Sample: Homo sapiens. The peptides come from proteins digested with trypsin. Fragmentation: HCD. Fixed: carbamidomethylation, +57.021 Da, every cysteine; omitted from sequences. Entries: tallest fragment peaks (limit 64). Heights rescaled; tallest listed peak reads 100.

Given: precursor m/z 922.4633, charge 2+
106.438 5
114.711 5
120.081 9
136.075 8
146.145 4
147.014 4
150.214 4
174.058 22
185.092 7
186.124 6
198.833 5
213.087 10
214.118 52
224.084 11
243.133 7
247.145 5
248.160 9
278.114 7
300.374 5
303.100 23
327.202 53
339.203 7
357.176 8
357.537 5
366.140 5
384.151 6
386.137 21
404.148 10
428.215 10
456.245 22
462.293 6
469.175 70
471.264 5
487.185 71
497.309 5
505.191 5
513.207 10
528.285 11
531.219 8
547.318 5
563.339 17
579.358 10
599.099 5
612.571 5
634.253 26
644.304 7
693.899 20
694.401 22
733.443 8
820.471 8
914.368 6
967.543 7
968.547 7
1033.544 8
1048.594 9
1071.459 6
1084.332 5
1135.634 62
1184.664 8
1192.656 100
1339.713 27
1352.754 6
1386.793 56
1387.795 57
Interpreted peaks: 120.081 [Imm-F]; 174.058 [b1]; 248.160 [y2]; 303.100 [b2]; 386.137 [b3-H2O]; 404.148 [b3]; 462.293 [y4]; 487.185 [b4-H2O]; 505.191 [b4]; 563.339 [y5]; 634.253 [b5-H2O]; 733.443 [y7]; 820.471 [y8]; 967.543 [y9]; 968.547 [y9 M+1]; 1135.634 [y11]; 1192.656 [y12]; 1339.713 [y13]
Proposed peptide: [+42.0106]-METTFGPAFSAVTTITK (high, 99%)
Precursor mass error: +2.5 ppm
Matched intensity: 42%
Backbone bonds with an ion: 12 of 16
Protein match: E3 ubiquitin-protein ligase TRAF7 (TRAF7, Q6Q0C0)
Measured neutral mass: 1842.912 Da
Order not shown by the fragments: P7-A8, A11-V12, T14-I15, T16-K17